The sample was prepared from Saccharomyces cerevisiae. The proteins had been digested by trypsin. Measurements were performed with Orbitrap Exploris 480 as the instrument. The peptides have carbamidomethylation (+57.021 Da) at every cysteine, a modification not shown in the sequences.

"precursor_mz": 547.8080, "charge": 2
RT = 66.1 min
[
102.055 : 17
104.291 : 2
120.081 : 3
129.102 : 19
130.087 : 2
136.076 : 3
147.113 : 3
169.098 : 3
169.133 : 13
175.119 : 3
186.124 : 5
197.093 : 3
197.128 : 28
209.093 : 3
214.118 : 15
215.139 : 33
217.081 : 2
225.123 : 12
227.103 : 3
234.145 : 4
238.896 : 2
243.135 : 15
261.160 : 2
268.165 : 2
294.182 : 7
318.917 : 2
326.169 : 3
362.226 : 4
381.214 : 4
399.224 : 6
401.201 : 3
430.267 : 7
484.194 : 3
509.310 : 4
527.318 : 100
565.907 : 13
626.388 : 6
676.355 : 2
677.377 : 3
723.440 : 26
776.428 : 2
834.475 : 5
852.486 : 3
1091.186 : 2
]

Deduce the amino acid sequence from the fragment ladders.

At charge 2+, a precursor m/z of 547.8080 gives a neutral mass of 1093.601 Da.

y ladder as read from the C-terminus, with water plus a proton (19.018) as the base:
y1 147.113: +128.095 = K
y2 234.145: +87.032 = S
y4 430.267: +196.122 = maybe P + V; order not shown
y5 527.318: +97.051 = P
y6 626.388: +99.070 = V
y7 723.440: +97.052 = P
y8 852.486: +129.046 = E
Remaining mass between the last y ion and MH+: 242.12 = maybe E + L/I, or K + N; order not shown

What the steps support is <gap 242.12>EPVP<gap 196.122>SK; they leave the rest open.

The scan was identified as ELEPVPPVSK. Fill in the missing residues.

- EL: calculated 242.127, observed 242.12
- PV: calculated 196.121, observed 196.122
The whole peptide comes to 1093.602 Da, against 1093.601 measured.

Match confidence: 0.99
Fragment annotation:
y1	147.113
y2	234.145
y4	430.267
y5	527.318
y6	626.388
y7	723.440
y7 2+	362.226
y8	852.486
b2	243.135
y1-H2O	129.102
y1-NH3	130.087
y5-H2O	509.310
y8-H2O	834.475
b2-H2O	225.123
a1	102.055
a2	215.139
int. PV-CO	169.133
int. PV	197.128
int. EP-H2O	209.093
int. EP	227.103
int. PVP	294.182
int. EPV	326.169
int. PPVS	381.214